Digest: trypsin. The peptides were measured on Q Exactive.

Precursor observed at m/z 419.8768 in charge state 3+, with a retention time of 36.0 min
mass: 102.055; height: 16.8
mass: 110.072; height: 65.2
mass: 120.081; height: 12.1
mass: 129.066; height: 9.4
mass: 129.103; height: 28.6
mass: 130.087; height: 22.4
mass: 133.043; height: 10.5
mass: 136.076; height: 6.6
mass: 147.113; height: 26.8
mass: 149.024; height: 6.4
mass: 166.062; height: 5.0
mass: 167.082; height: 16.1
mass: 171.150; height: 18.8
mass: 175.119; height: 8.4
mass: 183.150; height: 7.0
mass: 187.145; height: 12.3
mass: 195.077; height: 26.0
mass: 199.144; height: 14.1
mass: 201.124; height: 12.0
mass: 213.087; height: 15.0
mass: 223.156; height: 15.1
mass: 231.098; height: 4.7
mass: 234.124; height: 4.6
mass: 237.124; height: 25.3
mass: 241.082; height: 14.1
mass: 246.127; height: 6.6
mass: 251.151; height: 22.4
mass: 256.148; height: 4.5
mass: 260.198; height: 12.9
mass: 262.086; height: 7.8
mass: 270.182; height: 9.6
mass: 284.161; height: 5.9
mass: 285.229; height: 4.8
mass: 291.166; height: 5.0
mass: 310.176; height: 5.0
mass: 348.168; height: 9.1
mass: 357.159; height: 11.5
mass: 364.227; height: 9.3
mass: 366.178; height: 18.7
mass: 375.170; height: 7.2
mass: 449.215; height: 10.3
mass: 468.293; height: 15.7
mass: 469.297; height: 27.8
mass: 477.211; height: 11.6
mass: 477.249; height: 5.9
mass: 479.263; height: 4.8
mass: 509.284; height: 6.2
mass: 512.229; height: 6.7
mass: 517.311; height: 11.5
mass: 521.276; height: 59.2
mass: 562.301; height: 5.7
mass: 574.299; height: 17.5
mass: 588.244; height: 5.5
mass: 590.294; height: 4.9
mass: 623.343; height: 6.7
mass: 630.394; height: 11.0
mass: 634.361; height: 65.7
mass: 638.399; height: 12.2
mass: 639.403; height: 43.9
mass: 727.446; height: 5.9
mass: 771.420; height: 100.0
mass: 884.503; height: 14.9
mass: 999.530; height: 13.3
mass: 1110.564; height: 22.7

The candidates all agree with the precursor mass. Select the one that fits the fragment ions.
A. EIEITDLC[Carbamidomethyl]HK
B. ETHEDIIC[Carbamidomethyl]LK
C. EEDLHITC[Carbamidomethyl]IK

C, i.e. EEDLHITC[Carbamidomethyl]IK.

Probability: 99%
Matched peaks:
ion	m/z
a1+	102.055
imm(H)	110.072
y1-H2O+	129.103
y1-NH3+	130.087
imm(C(cam))	133.043
y1+	147.113
int(LH-CO)	223.156
a2+	231.098
b2-H2O+	241.082
int(LH)	251.151
y2+	260.198
int(TC[Carbamidomethyl])	262.086
int(ITC[Carbamidomethyl]-H2O)	357.159
int(DLH)	366.178
int(ITC[Carbamidomethyl])	375.170
int(DLHI)	479.263
int(HITC[Carbamidomethyl])	512.229
y4+	521.276
y5+	634.361
y6+	771.420
y7+	884.503
y8+	999.530
y9-H2O+	1110.564